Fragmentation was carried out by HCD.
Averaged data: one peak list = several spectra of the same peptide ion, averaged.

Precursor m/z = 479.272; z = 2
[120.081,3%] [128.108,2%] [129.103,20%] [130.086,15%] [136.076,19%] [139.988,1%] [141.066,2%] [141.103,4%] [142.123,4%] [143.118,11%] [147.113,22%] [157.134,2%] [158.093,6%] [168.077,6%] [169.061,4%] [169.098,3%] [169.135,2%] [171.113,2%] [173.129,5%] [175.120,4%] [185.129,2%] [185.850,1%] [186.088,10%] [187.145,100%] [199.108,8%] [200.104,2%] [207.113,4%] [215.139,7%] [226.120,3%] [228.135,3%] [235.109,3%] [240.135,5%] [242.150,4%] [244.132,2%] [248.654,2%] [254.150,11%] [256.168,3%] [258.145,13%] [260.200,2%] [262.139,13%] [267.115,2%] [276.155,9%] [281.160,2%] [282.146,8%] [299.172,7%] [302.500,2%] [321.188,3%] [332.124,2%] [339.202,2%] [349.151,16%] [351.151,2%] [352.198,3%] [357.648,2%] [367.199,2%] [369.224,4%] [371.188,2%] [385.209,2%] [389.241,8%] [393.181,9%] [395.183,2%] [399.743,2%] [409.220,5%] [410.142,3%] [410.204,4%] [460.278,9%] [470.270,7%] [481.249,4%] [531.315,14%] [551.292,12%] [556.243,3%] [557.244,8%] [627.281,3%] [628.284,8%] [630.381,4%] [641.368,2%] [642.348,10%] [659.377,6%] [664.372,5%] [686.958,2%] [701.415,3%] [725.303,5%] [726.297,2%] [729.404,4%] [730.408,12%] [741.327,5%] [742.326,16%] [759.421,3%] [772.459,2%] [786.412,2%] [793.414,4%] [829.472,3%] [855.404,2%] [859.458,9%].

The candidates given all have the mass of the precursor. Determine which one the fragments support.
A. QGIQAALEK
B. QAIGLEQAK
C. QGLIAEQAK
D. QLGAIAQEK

QGIQAALEK, labeled A. b and y ions matched: 10 for A, 3 for B, 6 for C and 6 for D.

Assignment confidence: 99%
Matched peaks: 129.10 = y1-H2O; 130.09 = y1-NH3; 147.11 = y1; 158.09 = a2; 168.08 = b2-H2O; 169.06 = b2-NH3; 186.09 = b2; 256.17 = int(AAL); 258.15 = y2-H2O; 276.16 = y2; 281.16 = b3-H2O; 282.15 = b3-NH3; 299.17 = b3; 321.19 = y6-H2O++; 385.21 = int(AALE); 389.24 = y3; 409.22 = b4-H2O; 410.20 = b4-NH3; 460.28 = y4; 470.27 = precursor-H2O++; 531.32 = y5; 551.29 = b6-H2O; 641.37 = y6-H2O; 642.35 = y6-NH3; 659.38 = y6; 772.46 = y7; 793.41 = b8-H2O; 829.47 = y8